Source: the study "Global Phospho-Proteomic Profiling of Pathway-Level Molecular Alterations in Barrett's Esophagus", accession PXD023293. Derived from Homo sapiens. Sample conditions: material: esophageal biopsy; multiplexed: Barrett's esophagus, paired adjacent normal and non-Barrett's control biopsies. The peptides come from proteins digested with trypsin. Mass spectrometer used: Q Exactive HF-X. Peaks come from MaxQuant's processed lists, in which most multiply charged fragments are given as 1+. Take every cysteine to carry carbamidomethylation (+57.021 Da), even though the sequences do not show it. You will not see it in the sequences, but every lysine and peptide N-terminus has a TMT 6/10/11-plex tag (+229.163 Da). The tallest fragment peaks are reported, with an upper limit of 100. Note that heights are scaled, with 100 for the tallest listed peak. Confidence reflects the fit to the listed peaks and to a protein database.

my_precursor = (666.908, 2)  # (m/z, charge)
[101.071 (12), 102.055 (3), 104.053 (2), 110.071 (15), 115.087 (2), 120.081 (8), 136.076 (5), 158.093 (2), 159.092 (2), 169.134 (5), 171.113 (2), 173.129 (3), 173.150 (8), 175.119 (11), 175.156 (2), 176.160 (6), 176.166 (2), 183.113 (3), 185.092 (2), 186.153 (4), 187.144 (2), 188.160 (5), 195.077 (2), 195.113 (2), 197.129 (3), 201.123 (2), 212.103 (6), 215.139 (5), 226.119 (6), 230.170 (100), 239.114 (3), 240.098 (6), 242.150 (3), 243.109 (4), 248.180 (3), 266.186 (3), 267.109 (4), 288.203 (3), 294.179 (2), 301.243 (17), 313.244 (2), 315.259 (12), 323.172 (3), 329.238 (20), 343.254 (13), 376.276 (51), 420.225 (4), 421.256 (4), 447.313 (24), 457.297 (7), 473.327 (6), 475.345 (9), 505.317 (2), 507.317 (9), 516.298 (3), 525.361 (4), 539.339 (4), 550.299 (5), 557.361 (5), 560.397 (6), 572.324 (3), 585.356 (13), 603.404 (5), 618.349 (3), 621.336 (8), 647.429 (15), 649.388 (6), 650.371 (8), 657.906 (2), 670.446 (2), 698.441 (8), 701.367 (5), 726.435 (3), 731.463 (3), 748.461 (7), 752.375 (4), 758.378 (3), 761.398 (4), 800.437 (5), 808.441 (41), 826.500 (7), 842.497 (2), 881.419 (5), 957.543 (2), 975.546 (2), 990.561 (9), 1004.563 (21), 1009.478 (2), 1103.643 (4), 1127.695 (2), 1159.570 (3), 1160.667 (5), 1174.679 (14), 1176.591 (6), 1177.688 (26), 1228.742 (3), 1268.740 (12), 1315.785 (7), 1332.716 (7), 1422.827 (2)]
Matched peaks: 376.276 = y(1)+ +K, 507.317 = y(2)+ +M, 748.461 = y(4)+ +IQ, 990.561 = y(6)+ +NQ, 343.254 = b(1)+ +I, 457.297 = b(2)+ +N, 585.356 = b(3)+ +Q, 698.441 = b(4)+ +I, 826.500 = b(5)+ +Q, 957.543 = b(6)+ +M, 618.349 = y(3)-NH3+, 315.259 = a(1)+, 557.361 = a(3)+, 670.446 = a(4)+, 657.906 = p-H2O++, 101.071 = imm Q, 104.053 = imm M, 230.170 = tag ion
Rank 1: INQIQMK
Certainty: 0.99
Elemental formula: C53[13C]8H107N13[15N]2O15S
Monoisotopic mass: 1331.8001 Da
Share of listed intensity explained: 35%
Precursor neutral mass: 1331.801 Da